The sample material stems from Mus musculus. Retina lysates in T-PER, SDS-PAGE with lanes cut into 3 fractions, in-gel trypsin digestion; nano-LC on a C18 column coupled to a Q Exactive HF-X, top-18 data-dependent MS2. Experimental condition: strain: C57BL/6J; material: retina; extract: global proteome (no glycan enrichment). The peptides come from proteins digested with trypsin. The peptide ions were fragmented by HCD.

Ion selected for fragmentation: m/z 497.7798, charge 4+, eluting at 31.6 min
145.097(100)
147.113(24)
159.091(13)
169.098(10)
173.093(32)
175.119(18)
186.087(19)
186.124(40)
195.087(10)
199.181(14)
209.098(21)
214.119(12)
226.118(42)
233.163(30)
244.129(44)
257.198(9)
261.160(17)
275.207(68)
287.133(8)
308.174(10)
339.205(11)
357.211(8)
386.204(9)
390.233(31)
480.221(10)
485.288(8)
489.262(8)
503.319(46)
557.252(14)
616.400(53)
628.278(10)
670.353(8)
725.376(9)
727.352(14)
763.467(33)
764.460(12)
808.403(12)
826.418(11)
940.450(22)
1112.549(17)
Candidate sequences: {"TANVVAHGFTNLFILDKK": "secure"}
Formula: C92H146N24O25; Monoisotopic mass: 1987.0891 Da; Intensity explained: 70%; Cleavages seen: 10 of 17; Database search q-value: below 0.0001; Protein match: Cyclic nucleotide-gated channel beta-1 (Cngb1, E1AZ71); Protein positions: 1119-1136; Taxon: Mus musculus; Residues whose order the peaks leave open: T1-A2, V5-N11
Peaks accounted for: a2 145.097 | y1 147.113 | b2 173.093 | internal AN 186.087 | internal NV-CO 186.124 | internal HG 195.087 | internal NV 214.119 | internal LF-CO 233.163 | internal DK 244.129 | y2-H2O 257.198 | internal LF 261.160 | y2 275.207 | b3 287.133 | internal VAH 308.174 | internal LDK 357.211 | b4 386.204 | y3 390.233 | y4 503.319 | y5 616.400 | y6 763.467 | b11 1112.549